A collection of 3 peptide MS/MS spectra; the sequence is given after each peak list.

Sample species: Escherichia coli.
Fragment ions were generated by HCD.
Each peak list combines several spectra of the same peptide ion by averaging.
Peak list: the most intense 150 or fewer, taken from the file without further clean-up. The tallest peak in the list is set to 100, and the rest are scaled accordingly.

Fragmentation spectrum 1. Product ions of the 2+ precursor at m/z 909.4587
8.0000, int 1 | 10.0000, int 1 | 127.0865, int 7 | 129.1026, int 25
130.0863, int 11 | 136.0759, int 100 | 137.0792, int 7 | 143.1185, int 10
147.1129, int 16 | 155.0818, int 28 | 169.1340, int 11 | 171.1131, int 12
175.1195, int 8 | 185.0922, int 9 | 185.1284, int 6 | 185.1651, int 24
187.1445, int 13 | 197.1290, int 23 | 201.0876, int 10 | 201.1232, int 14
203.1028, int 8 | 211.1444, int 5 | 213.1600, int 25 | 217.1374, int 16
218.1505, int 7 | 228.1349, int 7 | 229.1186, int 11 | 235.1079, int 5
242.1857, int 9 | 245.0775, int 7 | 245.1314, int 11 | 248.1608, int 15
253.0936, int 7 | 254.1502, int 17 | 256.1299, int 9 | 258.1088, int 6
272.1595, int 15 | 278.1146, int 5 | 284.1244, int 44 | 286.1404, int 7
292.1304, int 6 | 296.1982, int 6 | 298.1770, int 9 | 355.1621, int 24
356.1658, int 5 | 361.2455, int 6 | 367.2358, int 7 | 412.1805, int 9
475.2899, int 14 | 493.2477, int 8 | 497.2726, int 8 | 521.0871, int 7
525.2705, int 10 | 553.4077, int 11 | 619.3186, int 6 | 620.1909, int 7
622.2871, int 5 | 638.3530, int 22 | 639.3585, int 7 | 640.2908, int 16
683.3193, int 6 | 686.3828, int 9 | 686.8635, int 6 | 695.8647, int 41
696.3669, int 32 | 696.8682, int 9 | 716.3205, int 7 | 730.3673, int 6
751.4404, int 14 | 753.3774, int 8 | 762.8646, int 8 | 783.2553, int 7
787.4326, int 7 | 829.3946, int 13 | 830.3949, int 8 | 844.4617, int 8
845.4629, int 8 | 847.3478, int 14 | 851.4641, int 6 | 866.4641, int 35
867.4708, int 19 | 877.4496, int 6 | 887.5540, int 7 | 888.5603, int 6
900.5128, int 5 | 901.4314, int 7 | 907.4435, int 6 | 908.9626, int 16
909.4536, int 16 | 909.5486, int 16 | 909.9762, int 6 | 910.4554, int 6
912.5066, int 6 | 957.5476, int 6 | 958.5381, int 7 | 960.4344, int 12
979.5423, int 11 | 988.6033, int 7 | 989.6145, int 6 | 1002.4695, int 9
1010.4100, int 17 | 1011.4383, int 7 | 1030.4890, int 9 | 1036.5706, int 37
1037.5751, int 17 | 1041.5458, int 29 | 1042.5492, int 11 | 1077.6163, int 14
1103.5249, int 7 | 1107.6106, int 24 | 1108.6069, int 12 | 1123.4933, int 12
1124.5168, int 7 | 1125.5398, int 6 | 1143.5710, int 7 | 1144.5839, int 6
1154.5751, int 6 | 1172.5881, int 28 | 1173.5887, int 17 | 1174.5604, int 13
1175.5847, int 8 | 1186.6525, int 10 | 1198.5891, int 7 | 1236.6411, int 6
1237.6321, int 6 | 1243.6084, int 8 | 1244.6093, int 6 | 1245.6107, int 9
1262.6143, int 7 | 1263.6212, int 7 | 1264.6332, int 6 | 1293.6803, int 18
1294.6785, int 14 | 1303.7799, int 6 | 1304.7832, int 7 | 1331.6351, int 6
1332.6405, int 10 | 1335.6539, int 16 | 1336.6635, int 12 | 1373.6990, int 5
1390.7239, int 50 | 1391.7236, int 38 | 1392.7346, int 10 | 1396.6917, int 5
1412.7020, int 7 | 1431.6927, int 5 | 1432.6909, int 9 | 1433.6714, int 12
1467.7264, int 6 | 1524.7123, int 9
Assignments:
129.1026	y1-H2O
130.0863	y1-NH3
143.1185	a2
147.1129	y1
171.1131	b2
201.1232	y2-NH3
218.1505	y2
254.1502	b3-H2O
272.1595	b3
367.2358	b4-H2O
493.2477	y5
683.3193	y6
901.4314	y8
909.4536	p^2
1002.4695	y9
1103.5249	y10
1174.5604	y11
1245.6107	y12
1332.6405	y13
1412.7020	b14
1433.6714	y14
Hits: {"GITITSAATTAFW(kyn)SGMAK": "90%"}
Bonds covered: 14 of 17

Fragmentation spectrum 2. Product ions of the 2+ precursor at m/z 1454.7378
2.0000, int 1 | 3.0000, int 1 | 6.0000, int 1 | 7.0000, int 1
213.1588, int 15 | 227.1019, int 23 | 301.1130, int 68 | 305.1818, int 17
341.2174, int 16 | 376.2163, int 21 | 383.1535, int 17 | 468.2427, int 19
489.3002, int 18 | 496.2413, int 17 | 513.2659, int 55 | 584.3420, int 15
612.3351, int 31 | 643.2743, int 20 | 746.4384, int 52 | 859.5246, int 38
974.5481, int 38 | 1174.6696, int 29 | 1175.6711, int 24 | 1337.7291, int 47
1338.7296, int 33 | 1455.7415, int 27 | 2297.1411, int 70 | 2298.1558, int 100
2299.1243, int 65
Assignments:
213.1588	b2
227.1019	internal PE
301.1130	internal QGD
305.1818	y3
341.2174	b3
376.2163	y4
489.3002	y5
496.2413	b5-NH3
513.2659	b5
584.3420	a6
612.3351	b6
643.2743	internal PEVMAD
746.4384	y8
859.5246	y9
974.5481	y10
1174.6696	y12
1175.6711	y12 13C
1337.7291	y13
1338.7296	y13 13C
2297.1411	y22
2298.1558	y22 13C
2299.1243	y22 13C2
Hits: {"IVQGDVPEVMADCTIYSLDIGSLLAGTK": "90%"}
Bonds covered: 12 of 27

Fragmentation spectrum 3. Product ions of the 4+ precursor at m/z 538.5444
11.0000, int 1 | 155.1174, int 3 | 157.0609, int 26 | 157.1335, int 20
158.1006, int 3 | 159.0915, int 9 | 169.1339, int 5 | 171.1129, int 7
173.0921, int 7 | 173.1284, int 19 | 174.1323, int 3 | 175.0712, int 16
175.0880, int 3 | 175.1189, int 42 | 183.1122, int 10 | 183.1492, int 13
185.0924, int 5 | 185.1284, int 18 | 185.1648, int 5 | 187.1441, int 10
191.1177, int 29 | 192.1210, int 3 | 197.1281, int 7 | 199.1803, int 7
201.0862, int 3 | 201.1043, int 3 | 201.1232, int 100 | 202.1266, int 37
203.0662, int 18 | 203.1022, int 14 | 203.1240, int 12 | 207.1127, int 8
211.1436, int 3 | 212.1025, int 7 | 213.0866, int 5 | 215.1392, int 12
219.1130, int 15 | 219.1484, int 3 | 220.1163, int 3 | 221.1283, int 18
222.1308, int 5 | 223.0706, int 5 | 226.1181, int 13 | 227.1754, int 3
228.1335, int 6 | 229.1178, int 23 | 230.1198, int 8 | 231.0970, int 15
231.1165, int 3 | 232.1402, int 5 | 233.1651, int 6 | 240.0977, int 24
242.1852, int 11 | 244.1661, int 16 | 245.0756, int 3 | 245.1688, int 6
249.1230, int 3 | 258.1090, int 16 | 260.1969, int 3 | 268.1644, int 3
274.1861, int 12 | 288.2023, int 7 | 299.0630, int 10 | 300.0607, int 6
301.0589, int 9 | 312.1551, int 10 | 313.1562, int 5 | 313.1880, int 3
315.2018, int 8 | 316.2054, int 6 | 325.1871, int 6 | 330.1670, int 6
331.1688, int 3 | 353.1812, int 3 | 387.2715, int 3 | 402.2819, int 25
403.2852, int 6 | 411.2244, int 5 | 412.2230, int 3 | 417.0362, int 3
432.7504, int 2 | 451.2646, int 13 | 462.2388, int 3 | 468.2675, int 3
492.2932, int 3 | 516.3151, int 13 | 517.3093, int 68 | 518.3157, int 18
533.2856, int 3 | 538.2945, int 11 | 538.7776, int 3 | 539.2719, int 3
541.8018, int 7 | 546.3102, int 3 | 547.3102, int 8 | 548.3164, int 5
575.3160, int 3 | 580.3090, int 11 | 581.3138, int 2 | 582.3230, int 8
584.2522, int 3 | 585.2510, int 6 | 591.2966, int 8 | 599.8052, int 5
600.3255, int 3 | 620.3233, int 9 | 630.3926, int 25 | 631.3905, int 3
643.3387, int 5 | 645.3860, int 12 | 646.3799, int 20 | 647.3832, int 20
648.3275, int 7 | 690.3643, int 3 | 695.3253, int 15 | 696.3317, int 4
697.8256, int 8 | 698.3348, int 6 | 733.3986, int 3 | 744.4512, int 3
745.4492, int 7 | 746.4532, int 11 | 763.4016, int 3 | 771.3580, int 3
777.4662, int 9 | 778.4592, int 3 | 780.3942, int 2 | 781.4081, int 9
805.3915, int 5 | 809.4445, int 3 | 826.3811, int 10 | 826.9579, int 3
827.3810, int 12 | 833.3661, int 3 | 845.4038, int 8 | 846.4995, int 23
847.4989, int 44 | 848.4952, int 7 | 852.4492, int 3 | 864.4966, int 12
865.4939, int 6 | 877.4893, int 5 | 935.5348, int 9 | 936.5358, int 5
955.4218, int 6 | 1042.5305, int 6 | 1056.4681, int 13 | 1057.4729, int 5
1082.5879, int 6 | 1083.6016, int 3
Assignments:
175.1189	y1
240.0977	b2-H2O
258.1090	b2
274.1861	y2
402.2819	y3
403.2852	y3 13C
432.7504	y7^2
468.2675	y8^2
517.3093	y4
518.3157	y4 13C
533.2856	y9-NH3^2
541.8018	y9^2
582.3230	b5-H2O
599.8052	b10-H2O^2
600.3255	b5
630.3926	y5
631.3905	y5 13C
777.4662	y6
778.4592	y6 13C
809.4445	b7-H2O
846.4995	y7-H2O
864.4966	y7
865.4939	y7 13C
935.5348	y8
936.5358	y8 13C
1082.5879	y9
1083.6016	y9 13C
Hits: {"EQI(me)KSLNNQFASFIDKVR": "99%"}
Bonds covered: 11 of 17